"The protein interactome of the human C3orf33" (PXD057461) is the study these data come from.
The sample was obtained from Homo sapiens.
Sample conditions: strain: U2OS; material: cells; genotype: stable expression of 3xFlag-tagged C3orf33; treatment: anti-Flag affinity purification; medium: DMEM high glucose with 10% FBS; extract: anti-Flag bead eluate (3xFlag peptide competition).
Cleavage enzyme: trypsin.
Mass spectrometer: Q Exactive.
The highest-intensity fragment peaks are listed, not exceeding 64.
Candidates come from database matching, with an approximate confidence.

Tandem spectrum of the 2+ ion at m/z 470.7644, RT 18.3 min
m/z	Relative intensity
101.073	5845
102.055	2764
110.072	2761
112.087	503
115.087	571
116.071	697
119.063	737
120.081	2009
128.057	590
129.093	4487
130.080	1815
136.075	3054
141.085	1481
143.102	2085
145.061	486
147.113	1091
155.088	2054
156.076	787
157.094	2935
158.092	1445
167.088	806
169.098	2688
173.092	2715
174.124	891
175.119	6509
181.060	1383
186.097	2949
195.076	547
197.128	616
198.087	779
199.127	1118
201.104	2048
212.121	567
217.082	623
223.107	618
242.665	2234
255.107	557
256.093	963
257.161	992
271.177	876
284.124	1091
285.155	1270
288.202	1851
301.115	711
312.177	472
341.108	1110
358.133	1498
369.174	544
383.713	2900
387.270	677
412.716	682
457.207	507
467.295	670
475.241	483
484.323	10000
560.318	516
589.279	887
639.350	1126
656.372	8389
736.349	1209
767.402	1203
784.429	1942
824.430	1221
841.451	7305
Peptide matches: {"VGQD[Carbamidomethyl]PVLR": "90%"}
PTMs: carbamidomethylation on D4; Chemical formula: C40H69N13O13; Monoisotopic mass: 939.5138 Da; Error: +0.5 ppm; Bonds covered: 7 of 7; Neutral mass: 939.514 Da; Stretches of unproven order: none
Peak labels:
m/z 484.323: y4
m/z 656.372: y5
m/z 841.451: y7
m/z 175.119: y1
m/z 383.713: y6-H2O++
m/z 242.665: y4++
m/z 784.429: y6
m/z 288.202: y2
m/z 358.133: GQD[Carbamidomethyl] internal
m/z 158.092: y1-NH3
m/z 285.155: b3
m/z 824.430: y7-NH3
m/z 767.402: y6-NH3
m/z 639.350: y5-NH3
m/z 257.161: a3
m/z 271.177: y2-NH3
m/z 301.115: QD[Carbamidomethyl] internal
m/z 412.716: y7-NH3++
m/z 387.270: y3
m/z 467.295: y4-NH3
m/z 197.128: PV internal
m/z 369.174: D[Carbamidomethyl]PV internal
m/z 457.207: b4
m/z 112.087: imm(R-NH3)